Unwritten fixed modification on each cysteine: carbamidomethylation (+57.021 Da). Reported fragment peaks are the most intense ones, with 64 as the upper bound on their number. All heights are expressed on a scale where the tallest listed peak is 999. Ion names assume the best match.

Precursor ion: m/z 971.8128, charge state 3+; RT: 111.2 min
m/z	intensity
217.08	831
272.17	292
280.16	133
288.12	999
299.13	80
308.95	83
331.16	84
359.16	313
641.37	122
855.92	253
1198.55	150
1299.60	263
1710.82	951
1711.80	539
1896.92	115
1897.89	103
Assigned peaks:
272.17  y2 +PR
1198.55  y10
1299.60  y11 +T
1710.82  y15
855.92  y15^2+
217.08  b2 +TD
288.12  b3 +A
359.16  b4 +A
331.16  a4
299.13  int PNS
Leading candidate: TDAAPTVFTLWPNSLTGHEQTTSWPR
How sure: 0.90
Formula: C131H193N35O41; Calculated monoisotopic mass: 2912.4093 Da; Share of listed intensity explained: 79%; Bond coverage: 7 of 25; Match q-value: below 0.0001; Measured neutral mass: 2912.417 Da

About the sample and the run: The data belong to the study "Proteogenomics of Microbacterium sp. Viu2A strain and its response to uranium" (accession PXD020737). The origin of the sample is Microbacterium sp. Recorded for this sample: strain: Viu2A. The digest was prepared with trypsin. Acquired on Q Exactive HF.